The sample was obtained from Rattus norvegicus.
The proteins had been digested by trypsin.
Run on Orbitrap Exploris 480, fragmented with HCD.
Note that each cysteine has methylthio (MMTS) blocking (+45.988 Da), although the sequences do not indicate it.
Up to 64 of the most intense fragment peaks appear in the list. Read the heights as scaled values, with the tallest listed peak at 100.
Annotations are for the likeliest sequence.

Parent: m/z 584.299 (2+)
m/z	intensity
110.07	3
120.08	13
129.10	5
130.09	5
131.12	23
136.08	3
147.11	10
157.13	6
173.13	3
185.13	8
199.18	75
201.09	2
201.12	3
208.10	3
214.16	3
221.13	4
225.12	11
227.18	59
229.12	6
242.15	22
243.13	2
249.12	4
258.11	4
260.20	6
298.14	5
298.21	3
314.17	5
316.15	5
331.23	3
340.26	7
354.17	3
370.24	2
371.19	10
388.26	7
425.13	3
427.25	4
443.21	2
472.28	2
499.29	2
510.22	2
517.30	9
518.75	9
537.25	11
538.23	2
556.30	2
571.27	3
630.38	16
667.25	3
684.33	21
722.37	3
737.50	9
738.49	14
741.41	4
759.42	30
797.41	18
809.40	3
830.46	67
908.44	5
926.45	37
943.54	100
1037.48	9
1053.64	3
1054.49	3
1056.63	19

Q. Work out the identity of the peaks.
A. 147.11 y1 +K; 260.20 y2 +I; 331.23 y3 +A; 537.25 y5 +GC; 684.33 y6 +F; 797.41 y7 +L; 926.45 y8 +E; 242.15 b2 +LQ; 129.10 y1-H2O; 130.09 y1-NH3; 908.44 y8-H2O; 1037.48 y9-NH3; 518.75 y9-H2O++; 225.12 b2-NH3; 354.17 b3-NH3; 214.16 a2; 425.13 internal FGCA; 120.08 Imm-F

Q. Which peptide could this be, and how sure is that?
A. LQELFGCAIK (strong)

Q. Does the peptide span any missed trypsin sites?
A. No.

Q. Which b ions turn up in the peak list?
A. b2.

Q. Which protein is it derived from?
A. Arginine--tRNA ligase, cytoplasmic (Rars1, P40329), residues 80 to 89; it is shared, with other genes numbering 1.

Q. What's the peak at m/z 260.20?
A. m/z 260.20 corresponds to y2, i.e. the last 2 residues (IK), charge 1+.